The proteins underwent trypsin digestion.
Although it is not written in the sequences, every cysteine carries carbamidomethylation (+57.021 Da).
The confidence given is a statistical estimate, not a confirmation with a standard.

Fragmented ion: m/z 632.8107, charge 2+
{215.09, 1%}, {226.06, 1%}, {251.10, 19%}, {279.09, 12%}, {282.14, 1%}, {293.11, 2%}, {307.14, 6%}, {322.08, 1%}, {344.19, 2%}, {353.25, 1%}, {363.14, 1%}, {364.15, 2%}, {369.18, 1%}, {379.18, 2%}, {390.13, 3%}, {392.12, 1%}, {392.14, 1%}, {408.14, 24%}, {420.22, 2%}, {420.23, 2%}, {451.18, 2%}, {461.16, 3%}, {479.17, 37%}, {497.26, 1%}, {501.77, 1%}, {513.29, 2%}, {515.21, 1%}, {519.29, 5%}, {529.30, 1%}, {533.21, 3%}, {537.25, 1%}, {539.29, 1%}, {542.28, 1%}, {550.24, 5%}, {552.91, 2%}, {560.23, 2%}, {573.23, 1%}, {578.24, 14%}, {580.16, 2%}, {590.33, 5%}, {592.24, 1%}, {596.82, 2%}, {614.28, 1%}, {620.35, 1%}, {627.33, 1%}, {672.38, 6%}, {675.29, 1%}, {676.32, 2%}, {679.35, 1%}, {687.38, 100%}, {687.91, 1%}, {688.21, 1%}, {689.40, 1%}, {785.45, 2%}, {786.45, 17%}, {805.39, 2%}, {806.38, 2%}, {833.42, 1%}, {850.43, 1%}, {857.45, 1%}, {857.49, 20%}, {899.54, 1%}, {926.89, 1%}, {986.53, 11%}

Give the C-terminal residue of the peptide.
Lysine, K.

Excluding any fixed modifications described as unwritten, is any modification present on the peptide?
None to report.

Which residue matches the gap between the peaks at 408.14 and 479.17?
A gap of 71.03 fits alanine (A), residue mass 71.04.

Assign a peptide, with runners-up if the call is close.
1. DYEAVPAVLCK - confident

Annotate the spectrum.
307.14 [y2], 420.23 [y3], 519.29 [y4], 590.33 [y5], 687.38 [y6], 344.19 [y6²⁺], 786.45 [y7], 857.49 [y8], 986.53 [y9], 279.09 [b2], 408.14 [b3], 479.17 [b4], 578.24 [b5], 675.29 [b6], 390.13 [b3-H2O], 461.16 [b4-H2O], 560.23 [b5-H2O], 251.10 [a2], 451.18 [a4], 550.24 [a5], 293.11 [internal YE]

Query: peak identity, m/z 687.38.
m/z 687.38 corresponds to y6, i.e. the last 6 residues (PAVLCK), charge 1+.

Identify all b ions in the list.
b2, b3, b4, b5 and b6.

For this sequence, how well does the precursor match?
The m/z should be 632.8157 in theory, so the error is -8.0 ppm.